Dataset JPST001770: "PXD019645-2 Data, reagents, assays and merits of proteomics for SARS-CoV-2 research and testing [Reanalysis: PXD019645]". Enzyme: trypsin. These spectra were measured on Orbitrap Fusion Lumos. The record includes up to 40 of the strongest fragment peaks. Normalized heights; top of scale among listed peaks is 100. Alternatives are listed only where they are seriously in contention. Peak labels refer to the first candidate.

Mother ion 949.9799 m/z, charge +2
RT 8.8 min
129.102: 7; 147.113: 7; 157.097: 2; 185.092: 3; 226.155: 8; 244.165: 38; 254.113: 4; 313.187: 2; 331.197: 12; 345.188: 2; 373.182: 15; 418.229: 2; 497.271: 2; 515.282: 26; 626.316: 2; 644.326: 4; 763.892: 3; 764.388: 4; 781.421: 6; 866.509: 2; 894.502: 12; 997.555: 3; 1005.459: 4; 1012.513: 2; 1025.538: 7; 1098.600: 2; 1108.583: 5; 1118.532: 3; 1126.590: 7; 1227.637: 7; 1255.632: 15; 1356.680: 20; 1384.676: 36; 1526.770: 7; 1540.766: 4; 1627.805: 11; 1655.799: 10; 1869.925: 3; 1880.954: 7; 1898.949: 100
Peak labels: 147.113 is y1, 244.165 is y2, 331.197 is y3, 418.229 is y4, 515.282 is y5, 644.326 is y6, 1005.459 is y9, 1118.532 is y10, 1526.770 is y14, 763.892 is y14^2, 373.182 is b3, 781.421 is b7, 894.502 is b8, 1025.538 is b9, 1126.590 is b10, 1255.632 is b11, 1384.676 is b12, 1655.799 is b15, 129.102 is y1-H2O, 226.155 is y2-H2O, 313.187 is y3-H2O, 497.271 is y5-H2O, 626.316 is y6-H2O, 764.388 is b7-NH3, 1108.583 is b10-H2O, 345.188 is a3, 866.509 is a8, 1098.600 is a10, 1227.637 is a11, 1356.680 is a12, 1627.805 is a15, 1898.949 is parent, 157.097 is internal PS-CO, 185.092 is internal PS
Peptide call: SERPPTILMTEEPSSPK
P(correct): 0.99
Modifications: none | Molecular formula: C81H135N21O29S | Residues the ladder does not order: S1-R3, P4-I7